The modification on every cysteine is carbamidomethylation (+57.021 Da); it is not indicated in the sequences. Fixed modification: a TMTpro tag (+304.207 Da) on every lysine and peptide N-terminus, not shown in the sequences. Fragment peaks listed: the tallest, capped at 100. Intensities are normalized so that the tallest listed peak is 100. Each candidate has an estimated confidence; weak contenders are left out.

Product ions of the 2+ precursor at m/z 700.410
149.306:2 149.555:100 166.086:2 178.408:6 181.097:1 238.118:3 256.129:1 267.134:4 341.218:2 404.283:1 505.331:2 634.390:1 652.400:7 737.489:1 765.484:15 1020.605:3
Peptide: VTFLPTGITF
Certainty: 99%
Explained intensity: 26%; Cleavages seen: 7 of 9; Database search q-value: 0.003; Source protein: Junctional adhesion molecule A (F11R, Q9Y624); Precursor neutral mass: 1398.805 Da; Peptide ends: one end was not made by the enzyme; Residues whose order the peaks leave open: P5-G7
What each peak is: 166.086: y1, 238.118: internal PTG-H2O, 256.129: internal PTG, 267.134: y2, 404.283: b1, 505.331: b2, 634.390: b3-H2O, 652.400: b3, 737.489: a4, 765.484: b4, 1020.605: b7

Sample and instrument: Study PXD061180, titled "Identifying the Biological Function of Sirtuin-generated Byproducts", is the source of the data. The biological material was derived from Homo sapiens. Sample details: strain: HCT116; material: cell lysate; extract: soluble fraction after 48-58 °C heat gradient; multiplexed treatments: water control, O-acetyl-ADP-ribose, ADP-ribose, nicotinamide, NAD, AMP (1 mM each). The proteins had been digested by trypsin. Peptides were fragmented with HCD and the spectra were recorded on Orbitrap Fusion Lumos.